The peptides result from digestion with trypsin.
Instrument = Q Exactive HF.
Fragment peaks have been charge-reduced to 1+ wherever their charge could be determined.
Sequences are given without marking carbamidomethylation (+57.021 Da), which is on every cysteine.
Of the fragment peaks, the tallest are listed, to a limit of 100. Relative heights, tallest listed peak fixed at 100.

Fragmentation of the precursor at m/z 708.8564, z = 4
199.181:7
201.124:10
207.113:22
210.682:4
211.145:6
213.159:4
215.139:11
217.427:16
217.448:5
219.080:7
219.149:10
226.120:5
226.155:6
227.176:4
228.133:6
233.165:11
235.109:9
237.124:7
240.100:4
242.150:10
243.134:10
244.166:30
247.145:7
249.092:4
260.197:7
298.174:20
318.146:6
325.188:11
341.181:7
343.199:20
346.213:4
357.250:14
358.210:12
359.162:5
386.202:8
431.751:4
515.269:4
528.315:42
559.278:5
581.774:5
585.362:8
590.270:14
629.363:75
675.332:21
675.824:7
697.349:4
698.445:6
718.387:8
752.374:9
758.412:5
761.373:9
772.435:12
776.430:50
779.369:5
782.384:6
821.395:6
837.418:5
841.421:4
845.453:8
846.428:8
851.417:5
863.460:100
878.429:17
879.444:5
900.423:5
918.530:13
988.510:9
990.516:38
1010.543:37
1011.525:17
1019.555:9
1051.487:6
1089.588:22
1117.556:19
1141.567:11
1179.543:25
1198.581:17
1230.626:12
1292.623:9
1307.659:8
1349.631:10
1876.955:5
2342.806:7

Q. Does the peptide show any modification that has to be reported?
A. None.

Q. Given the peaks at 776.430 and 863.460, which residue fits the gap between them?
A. The gap is 87.030, which matches serine (S), residue mass 87.032.

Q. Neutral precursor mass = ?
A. M = (m/z − 1.00728) × 4 = 2831.396 Da.

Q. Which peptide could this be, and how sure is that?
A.
#1 ALGTPGTWEHITEQIGMFSFTGLNPK [confident]

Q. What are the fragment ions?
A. y2+ +PK at 244.17, y3+ +N at 358.21, y5+ +GL at 528.32, y6+ +T at 629.36, y7+ +F at 776.43, y8+ +S at 863.46, y9+ +F at 1010.54, y10+ +M at 1141.57, y11+ +G at 1198.58, b3+ +ALG at 242.15, b4+ +T at 343.20, b13++ at 697.35, b14++ +Q at 761.37, b16++ +IG at 846.43, y2-H2O+ at 226.16, y3-NH3+ at 341.18, y7-H2O+ at 758.41, y8-H2O+ at 845.45, b4-H2O+ at 325.19, b14-H2O++ at 752.37, b16-H2O++ at 837.42, FS-CO internal at 207.11, IT internal at 215.14, LN internal at 228.13, FS internal at 235.11, TGLN internal at 386.20

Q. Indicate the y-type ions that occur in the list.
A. y2, y3, y5, y6, y7, y8, y9, y10 and y11.

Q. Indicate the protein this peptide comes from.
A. Aspartate aminotransferase (got1, Q7ZUW8), residues 341 to 366.

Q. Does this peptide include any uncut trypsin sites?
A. None.